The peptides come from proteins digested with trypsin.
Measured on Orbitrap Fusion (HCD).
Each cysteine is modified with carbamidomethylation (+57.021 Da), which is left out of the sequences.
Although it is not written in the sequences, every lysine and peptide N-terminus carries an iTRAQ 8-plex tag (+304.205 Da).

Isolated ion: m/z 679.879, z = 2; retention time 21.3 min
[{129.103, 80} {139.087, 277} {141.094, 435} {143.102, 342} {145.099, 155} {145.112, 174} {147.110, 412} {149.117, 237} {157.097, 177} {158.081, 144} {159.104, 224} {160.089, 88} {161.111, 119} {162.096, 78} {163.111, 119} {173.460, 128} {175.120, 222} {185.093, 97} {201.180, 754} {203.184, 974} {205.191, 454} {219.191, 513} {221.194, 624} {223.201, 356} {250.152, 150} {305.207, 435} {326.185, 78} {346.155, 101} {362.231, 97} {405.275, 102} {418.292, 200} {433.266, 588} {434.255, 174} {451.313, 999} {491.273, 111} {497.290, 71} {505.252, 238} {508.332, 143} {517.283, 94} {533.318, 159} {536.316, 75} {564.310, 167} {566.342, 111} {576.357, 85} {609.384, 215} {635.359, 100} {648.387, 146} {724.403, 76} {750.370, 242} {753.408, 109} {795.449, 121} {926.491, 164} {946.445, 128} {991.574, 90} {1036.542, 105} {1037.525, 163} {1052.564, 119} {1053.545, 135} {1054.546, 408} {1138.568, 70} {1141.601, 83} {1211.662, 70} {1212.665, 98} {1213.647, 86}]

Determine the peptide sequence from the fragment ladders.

The precursor at m/z 679.879, charge 2+, has a neutral mass of 1357.743 Da.

y ions in order from the C-terminus, measured from water plus a proton (19.018):
y1 451.313: +432.295 = K(+304.21)
y2 508.332: +57.019 = G
y3 609.384: +101.052 = T
y4 724.403: +115.019 = D
y5 795.449: +71.046 = A
y6 926.491: +131.042 = M
Last y ion to whole peptide (MH+): 432.26 = Q with the terminal +304.21

The b series goes from the N-terminus, and its starting value is a proton (1.007):
b1 433.266: +432.259 = Q with the terminal +304.21
b2 564.310: +131.044 = M
b3 635.359: +71.049 = A
b4 750.370: +115.011 = D
From the end of the b ladder to the whole peptide (MH+, less water): 590.37 = an open gap

The matched peptide is QMADTGK, calculated mass 1357.749 Da.

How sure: near certain, 99%
Ions assigned: 451.313 y1, 433.266 b1, 750.370 b4, 609.384 y3, 564.310 b2, 926.491 y6, 508.332 y2, 795.449 y5, 405.275 a1, 635.359 b3, 724.403 y4, 536.316 a2